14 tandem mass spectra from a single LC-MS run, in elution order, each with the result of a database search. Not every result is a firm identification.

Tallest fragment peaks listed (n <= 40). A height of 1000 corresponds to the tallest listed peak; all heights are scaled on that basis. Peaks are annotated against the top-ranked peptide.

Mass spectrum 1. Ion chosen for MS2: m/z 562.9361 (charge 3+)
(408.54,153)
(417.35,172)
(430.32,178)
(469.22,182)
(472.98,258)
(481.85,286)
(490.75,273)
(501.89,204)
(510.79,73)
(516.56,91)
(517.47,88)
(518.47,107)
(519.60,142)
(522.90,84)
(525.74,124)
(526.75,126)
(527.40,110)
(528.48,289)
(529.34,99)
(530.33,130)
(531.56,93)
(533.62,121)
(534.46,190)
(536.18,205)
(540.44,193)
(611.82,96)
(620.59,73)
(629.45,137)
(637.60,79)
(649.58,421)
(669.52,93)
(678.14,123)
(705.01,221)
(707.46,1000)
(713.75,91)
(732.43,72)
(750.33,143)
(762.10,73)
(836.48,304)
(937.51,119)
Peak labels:
ion	m/z
y4	430.32
y6	707.46
y7	836.48
y8	937.51
b7	750.33
b9^2	490.75
b11^2	629.45
b12^2	678.14
y9-H2O^2	510.79
b7-H2O	732.43
b8-H2O^2	417.35
b14-H2O^2	762.10
b5-NH3 or y8^2	469.22
Interpretation: NKAN[Deamidated]GYTTEYNPSVK
Probability: 60%
Also possible: N[Deamidated]KANGYTTEYNPSVK, probability 15%; anything else, probability 25%
The peaks do not settle the modification site.
Measured neutral mass: 1685.786 Da

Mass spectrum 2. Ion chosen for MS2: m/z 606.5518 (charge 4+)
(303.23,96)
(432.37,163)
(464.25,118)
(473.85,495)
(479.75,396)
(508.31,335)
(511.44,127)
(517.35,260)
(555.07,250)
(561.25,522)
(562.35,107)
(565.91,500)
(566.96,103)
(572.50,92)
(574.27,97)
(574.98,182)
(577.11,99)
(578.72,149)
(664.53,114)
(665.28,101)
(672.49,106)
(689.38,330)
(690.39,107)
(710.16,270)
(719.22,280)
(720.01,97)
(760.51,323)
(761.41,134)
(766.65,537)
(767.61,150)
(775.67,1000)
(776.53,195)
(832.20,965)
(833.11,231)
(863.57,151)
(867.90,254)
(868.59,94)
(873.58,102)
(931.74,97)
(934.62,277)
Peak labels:
ion	m/z
y2	303.23
y3	432.37
y4	561.25
y5	689.38
y6	760.51
y7	873.58
b12^2	719.22
b12^3	479.75
b13^2	775.67
b14^2	832.20
b15^2	867.90
b16^2	931.74
b12-H2O^2	710.16
b13-H2O^2	766.65
y4 M+1	562.35
y5 M+1	690.39
y6 M+1	761.41
Interpretation: SRIHEEFAHQNSLLAQEEQR as its M+1 isotope
Probability: 85%
Also possible: anything else, probability 15%
Measured neutral mass: 2422.178 Da (M+1 peak)
Stretches of unproven order: S1-S12, Q19-R20

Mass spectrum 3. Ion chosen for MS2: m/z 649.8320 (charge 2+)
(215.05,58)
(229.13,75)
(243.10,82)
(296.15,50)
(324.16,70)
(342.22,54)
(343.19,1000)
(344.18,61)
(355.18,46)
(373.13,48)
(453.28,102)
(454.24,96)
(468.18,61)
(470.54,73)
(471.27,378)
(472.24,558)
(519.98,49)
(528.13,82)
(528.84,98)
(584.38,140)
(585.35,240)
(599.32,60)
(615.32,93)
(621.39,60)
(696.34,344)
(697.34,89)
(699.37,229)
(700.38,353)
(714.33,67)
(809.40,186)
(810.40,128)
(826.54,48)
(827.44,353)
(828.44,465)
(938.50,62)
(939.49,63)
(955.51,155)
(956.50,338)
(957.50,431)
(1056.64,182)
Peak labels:
ion	m/z
y3	343.19
y4	472.24
y5	585.35
y6	700.38
y7	828.44
y8	957.50
y9	1056.64
y9^2	528.84
b2	243.10
b3	342.22
b4	471.27
b5	599.32
b6	714.33
b7	827.44
b8	956.50
y2-NH3	229.13
y9-H2O^2	519.98
b3-H2O	324.16
b4-H2O	453.28
b6-H2O	696.34
b7-H2O	809.40
b8-H2O	938.50
a2	215.05
Interpretation: ELVEQDIQ[Deamidated]PAR
Probability: 98%
Measured neutral mass: 1297.649 Da
Stretches of unproven order: E1-L2, P9-R11

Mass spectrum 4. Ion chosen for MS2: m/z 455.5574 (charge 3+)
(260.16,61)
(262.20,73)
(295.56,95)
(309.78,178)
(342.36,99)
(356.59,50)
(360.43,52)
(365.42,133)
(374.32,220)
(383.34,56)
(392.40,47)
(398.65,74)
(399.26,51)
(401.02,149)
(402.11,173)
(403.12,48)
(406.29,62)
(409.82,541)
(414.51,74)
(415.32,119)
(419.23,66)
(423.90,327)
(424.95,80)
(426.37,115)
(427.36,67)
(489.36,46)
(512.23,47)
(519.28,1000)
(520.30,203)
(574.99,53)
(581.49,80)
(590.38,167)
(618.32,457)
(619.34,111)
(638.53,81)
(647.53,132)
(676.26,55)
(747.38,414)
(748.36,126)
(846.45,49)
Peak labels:
ion	m/z
y2	262.20
y4	519.28
y4^2	260.16
y8^2	512.23
y9^2	590.38
y10^2	647.53
b4	489.36
b7	846.45
b7^2	423.90
y9-H2O^2	581.49
y10-H2O^2	638.53
b5^2 or y5^2	309.78
b6-H2O^2 or y6-H2O^2	365.42
y6^2 or b6^2	374.32
y5 or b5	618.32
y6 or b6	747.38
y4 M+1	520.30
Interpretation: ANRFEEVAWS[Formyl]K
Probability: 85%
Also possible: anything else, probability 15%
Measured neutral mass: 1363.650 Da
Stretches of unproven order: E5-V7, A8-W9, S10-K11

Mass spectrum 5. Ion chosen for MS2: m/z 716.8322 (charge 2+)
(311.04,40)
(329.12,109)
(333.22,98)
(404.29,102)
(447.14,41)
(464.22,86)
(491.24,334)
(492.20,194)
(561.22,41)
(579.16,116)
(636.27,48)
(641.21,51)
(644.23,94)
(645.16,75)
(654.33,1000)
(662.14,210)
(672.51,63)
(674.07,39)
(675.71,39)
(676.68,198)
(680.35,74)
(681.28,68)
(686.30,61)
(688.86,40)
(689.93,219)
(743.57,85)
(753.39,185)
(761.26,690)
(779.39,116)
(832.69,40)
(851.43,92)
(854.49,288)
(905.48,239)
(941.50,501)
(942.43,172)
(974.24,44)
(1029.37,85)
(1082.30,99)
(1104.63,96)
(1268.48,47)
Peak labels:
ion	m/z
y3	333.22
y4	404.29
y5	491.24
y6	654.33
y7	753.39
y8	854.49
y9	941.50
y10	1104.63
b3	329.12
b4	492.20
b5	579.16
b6	680.35
b7	779.39
b8	942.43
b9	1029.37
y6-H2O	636.27
b3-H2O	311.04
b5-H2O	561.22
b7-H2O	761.26
b12-H2O	1268.48
a4	464.22
Interpretation: [Formyl]-ANDYSTVYSASVK
Probability: 80%
Also possible: anything else, probability 20%
Measured neutral mass: 1431.650 Da

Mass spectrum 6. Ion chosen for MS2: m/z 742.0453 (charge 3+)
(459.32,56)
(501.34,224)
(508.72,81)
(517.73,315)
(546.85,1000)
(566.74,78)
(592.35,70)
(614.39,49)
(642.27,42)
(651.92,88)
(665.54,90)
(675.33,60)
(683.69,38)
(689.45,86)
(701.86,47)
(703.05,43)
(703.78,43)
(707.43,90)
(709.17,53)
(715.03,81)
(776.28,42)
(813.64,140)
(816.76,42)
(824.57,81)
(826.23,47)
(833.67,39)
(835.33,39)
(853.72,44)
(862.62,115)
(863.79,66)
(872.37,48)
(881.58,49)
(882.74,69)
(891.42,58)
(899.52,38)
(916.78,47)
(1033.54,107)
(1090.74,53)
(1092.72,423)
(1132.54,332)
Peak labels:
ion	m/z
y5	501.34
y6	614.39
y8	824.57
y9	881.58
y12	1092.72
y12^2	546.85
b11	1033.54
b12	1132.54
b19^2	862.62
b9-NH3	872.37
b16-H3PO4^2	651.92
b19-H3PO4^2	813.64
Interpretation: RLS[Phospho]PPGGSGSGVPGGGPLLPTAGR
Probability: 50%
Also possible: RLSPPGGS[Phospho]GSGVPGGGPLLPTAGR, probability 25%; RLSPPGGSGS[Phospho]GVPGGGPLLPTAGR, probability 15%; anything else, probability 10%
The peaks do not settle the modification site.
Measured neutral mass: 2223.114 Da

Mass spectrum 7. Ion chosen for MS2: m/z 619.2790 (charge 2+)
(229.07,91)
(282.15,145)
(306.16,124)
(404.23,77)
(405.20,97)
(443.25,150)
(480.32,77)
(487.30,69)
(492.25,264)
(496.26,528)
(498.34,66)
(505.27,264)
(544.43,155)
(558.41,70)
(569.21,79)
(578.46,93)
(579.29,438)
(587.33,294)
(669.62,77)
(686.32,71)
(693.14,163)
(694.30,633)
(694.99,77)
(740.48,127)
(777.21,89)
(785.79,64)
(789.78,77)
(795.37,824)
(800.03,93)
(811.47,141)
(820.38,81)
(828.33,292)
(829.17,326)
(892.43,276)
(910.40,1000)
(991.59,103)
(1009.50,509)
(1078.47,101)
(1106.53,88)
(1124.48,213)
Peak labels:
ion	m/z
y2	306.16
y3	492.25
y4	579.29
y5	694.30
y6	795.37
y7	910.40
y8	1009.50
y8^2	505.27
b2	229.07
b4	443.25
b5	544.43
y7-H2O	892.43
y8-H2O^2	496.26
y9-H2O	1078.47
Interpretation: [Formyl]-LSVDTDSWMR
Probability: 50%
Also possible: LS[Formyl]VDTDSWMR, probability 40%
The peaks do not settle the modification site.
Measured neutral mass: 1236.543 Da

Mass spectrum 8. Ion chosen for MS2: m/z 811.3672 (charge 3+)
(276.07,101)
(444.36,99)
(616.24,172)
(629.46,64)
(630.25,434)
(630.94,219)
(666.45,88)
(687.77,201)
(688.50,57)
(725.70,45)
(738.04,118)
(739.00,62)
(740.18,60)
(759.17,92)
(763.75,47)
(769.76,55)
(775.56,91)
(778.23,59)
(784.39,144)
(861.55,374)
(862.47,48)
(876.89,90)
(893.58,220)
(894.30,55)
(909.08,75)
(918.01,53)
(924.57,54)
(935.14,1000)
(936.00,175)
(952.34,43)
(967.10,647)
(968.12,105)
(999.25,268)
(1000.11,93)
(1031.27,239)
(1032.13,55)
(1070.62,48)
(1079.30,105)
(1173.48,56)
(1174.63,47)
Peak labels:
ion	m/z
y2	276.07
y5	616.24
y7^2	444.36
y10^2	630.25
y14^2	893.58
y15^2	967.10
y16^2	1031.27
y18^3	759.17
b9	1173.48
b14^2	909.08
b17^2	1079.30
b5-H2O	629.46
y11^2 or y16^3	687.77
b9 M+1	1174.63
Interpretation: [Formyl]-ETIKFM[Oxidation]YTDWADRDNPETR
Probability: 65%
Also possible: ET[Formyl]IKFM[Oxidation]YTDWADRDNPETR, probability 20%; anything else, probability 15%
The peaks do not settle the modification site.
Measured neutral mass: 2431.080 Da

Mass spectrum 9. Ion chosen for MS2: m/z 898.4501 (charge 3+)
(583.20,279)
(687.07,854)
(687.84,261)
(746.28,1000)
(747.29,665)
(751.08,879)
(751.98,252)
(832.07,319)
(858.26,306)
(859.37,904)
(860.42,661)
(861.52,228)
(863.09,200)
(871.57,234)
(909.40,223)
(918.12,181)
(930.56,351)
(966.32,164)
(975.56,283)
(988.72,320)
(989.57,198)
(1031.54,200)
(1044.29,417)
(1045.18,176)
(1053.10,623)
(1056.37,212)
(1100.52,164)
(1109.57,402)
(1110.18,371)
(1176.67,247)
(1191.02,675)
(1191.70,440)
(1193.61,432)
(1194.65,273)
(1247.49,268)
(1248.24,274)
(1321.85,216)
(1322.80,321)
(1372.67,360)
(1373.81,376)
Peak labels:
ion	m/z
y4	583.20
y5	746.28
y6	859.37
y7	930.56
y8	1031.54
y11	1372.67
y11^2	687.07
y12^2	751.08
y14^2	858.26
y16^2	988.72
y19^2	1191.02
y20^2	1247.49
b10	1193.61
b14^2	832.07
b16^2	918.12
b18^2	1056.37
b10-NH3	1176.67
b16-NH3^2 or b16-H2O^2	909.40
y18-NH3^2 or y18-H2O^2	1100.52
b10 M+1	1194.65
y11 M+1	1373.81
Interpretation: SILYLQM[Oxidation]NTLKPEDTAIYYC[Carbamidomethyl]AR[Methyl]
Probability: 85%
Also possible: anything else, probability 15%
Measured neutral mass: 2692.328 Da
Stretches of unproven order: S1-I2, Y4-Q6, M7-N8, T9-L10, P12-D14, Y19-R22

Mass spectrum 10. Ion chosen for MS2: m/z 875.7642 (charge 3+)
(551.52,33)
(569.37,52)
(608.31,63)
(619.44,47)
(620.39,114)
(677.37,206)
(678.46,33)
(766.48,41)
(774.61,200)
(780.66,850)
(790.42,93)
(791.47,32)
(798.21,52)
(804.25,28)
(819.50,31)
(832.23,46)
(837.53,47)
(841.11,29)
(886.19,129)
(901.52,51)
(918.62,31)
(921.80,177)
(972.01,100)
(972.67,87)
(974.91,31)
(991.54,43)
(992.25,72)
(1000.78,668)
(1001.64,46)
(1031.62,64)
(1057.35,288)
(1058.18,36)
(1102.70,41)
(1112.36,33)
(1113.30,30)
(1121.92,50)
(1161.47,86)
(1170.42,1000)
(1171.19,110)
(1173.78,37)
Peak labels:
ion	m/z
y5	620.39
y6	677.37
y7	790.42
y9	1031.62
y11	1173.78
y16^2	886.19
y17^2	921.80
y18^2	972.01
y19^2	1000.78
y20^2	1057.35
y22^2	1170.42
y22^3	780.66
y8-NH3	901.52
y22-H2O^3	774.61
b7-H2O	608.31
b9-H2O	766.48
y6 M+1	678.46
y7 M+1	791.47
Interpretation: GTGAPELGTAPEEELAALQLGPTHHE
Probability: 99%
Measured neutral mass: 2624.271 Da
Stretches of unproven order: G1-A4, P5-E6, P11-L15, L18-Q19, P22-E26

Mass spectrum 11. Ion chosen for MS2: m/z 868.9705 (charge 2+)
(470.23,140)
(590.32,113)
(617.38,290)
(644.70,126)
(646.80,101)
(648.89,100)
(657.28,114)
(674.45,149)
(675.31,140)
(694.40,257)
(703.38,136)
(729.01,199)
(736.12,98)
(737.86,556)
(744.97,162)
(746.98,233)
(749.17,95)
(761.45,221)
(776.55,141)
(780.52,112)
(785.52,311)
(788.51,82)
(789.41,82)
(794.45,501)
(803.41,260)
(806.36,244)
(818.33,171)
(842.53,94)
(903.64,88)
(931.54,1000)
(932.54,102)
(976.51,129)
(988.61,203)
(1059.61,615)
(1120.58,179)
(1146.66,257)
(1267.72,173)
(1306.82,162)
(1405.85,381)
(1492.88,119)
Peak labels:
ion	m/z
y8	806.36
y10	976.51
y12	1120.58
y13	1267.72
b4	470.23
b5	617.38
b6	674.45
b7	761.45
b8	818.33
b9	931.54
b10	988.61
b11	1059.61
b12	1146.66
b14	1405.85
b14^2	703.38
b15	1492.88
b15^2	746.98
b16^2	803.41
b6-NH3	657.28
b15-H2O^2	737.86
b16-H2O^2	794.45
b9 M+1	932.54
Interpretation: RITVFGSGIGASC[Carbamidomethyl]VSLL
Probability: 99%
Measured neutral mass: 1735.926 Da
Stretches of unproven order: R1-V4, C13-V14

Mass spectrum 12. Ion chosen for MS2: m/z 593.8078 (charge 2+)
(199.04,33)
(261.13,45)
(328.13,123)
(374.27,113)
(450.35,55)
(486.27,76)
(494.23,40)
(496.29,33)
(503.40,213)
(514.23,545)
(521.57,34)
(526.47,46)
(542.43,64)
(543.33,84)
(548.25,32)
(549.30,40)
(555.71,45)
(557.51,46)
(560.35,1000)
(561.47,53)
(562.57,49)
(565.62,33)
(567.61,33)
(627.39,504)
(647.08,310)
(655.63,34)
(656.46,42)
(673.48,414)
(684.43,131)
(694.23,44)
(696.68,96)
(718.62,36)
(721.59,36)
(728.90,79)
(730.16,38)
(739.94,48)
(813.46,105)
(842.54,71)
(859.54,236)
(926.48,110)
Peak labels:
ion	m/z
y2	261.13
y3	374.27
y4	503.40
y5	560.35
y6	673.48
y7	859.54
b2	199.04
b3	328.13
b4	514.23
b5	627.39
b6	684.43
b7	813.46
b8	926.48
y5-NH3	543.33
y7-NH3	842.54
b4-H2O	496.29
y5 M+1	561.47
Interpretation: [Formyl]-GLEWIGEINK
Probability: 90%
Measured neutral mass: 1185.601 Da
Stretches of unproven order: G1-L2, N9-K10

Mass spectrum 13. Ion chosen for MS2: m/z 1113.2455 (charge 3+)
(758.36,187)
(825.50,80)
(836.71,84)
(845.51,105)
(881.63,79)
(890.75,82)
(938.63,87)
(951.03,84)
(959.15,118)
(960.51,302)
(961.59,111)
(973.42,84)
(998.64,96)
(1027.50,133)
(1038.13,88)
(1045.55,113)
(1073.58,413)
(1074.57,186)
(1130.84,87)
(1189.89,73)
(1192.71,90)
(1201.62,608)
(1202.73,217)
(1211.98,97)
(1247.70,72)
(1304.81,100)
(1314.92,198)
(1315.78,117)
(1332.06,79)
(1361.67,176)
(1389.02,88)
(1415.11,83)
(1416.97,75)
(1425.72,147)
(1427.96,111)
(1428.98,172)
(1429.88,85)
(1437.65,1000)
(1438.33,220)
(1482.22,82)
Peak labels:
ion	m/z
y7	758.36
y8	845.51
y9	960.51
y10	1073.58
y11	1201.62
y12	1314.92
y13	1427.96
y15^2	836.71
y17^2	951.03
y24^2	1332.06
y25^2	1389.02
y28^3	1038.13
b16^2	890.75
b21^2	1189.89
b26^2	1425.72
b27^2	1482.22
b16-H2O^2	881.63
b13 or y26^2	1437.65
y9 M+1	961.59
y10 M+1	1074.57
y11 M+1	1202.73
y12 M+1	1315.78
Interpretation: IITHPNFNGNTLDNDIMLIKLS[Formyl]SPATLNSR
Probability: 30%
Also possible: IITHPNFNGNTLDNDIMLIKLSS[Formyl]PATLNSR, probability 5%; anything else, probability 65%
The peaks do not settle the modification site.
Measured neutral mass: 3336.715 Da

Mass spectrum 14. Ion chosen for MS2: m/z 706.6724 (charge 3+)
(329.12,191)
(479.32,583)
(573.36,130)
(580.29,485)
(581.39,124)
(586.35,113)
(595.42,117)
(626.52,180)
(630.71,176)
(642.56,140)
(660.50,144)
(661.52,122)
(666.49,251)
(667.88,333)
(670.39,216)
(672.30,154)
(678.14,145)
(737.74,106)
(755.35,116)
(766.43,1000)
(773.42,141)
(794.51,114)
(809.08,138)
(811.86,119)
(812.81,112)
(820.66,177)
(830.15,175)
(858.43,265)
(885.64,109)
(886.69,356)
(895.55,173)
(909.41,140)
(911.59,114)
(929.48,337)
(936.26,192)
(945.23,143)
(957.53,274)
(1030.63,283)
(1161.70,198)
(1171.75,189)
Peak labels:
ion	m/z
y4	479.32
y5	580.29
y6	766.43
y7	929.48
y8	1030.63
y9	1161.70
y10^2	630.71
y13^2	773.42
y14^2	830.15
y15^2	895.55
y16^2	945.23
b3	329.12
b5	573.36
b8	858.43
b9	957.53
b11^2	595.42
b14^2	820.66
y15-H2O^2	886.69
b6-H2O	670.39
b11-H2O^2	586.35
b12-H2O^2	667.88
Interpretation: NDVMLS[Formyl]AVVMTYWTNFAK
Probability: 85%
Also possible: anything else, probability 15%
Measured neutral mass: 2116.995 Da
Stretches of unproven order: N1-D2, S6-V8, N15-K18

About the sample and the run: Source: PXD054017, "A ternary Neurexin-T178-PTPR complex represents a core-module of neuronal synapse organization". Species listed for the study: Mus musculus and Rattus norvegicus. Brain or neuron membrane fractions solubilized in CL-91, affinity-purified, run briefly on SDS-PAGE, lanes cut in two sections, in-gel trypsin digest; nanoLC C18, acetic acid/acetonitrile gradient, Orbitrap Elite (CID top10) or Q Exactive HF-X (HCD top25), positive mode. Digestion was done with trypsin. For these spectra the fragmentation method was CID. Fragment m/z values are accurate only to about 0.5.